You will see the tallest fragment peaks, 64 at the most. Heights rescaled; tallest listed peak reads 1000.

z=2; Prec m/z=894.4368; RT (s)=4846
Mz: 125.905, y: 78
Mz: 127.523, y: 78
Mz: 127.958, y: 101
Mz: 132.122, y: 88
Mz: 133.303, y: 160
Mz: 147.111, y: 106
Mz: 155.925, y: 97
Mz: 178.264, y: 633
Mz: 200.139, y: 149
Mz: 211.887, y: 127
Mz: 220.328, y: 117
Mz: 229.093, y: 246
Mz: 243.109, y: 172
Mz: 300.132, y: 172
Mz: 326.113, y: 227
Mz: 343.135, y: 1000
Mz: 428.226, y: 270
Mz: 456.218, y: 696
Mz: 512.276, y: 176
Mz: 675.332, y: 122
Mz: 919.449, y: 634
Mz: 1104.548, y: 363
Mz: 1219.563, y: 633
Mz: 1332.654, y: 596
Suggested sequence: (+43.01)-GQNILDGGAPFYTTYK 85% or other 15%
Mods: carbamylation on the N-terminus | Monoisotopic mass: 1786.8526 Da | Precursor mass error: +3.6 ppm | Cleavages seen: 9 of 15 | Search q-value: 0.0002
Annotated peaks: 147.111 (y1) | 229.093 (b2) | 243.109 (internal-QN) | 326.113 (b3-NH3) | 343.135 (b3) | 428.226 (a4) | 456.218 (b4) | 512.276 (y4) | 675.332 (y5) | 919.449 (y7) | 1104.548 (y10) | 1219.563 (y11) | 1332.654 (y12)

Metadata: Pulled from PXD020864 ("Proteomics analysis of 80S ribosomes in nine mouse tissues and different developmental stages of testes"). The sample analysed here came from Mus musculus. Enzyme used for proteolysis: trypsin. Instrument: Orbitrap Fusion Lumos; fragmentation: HCD.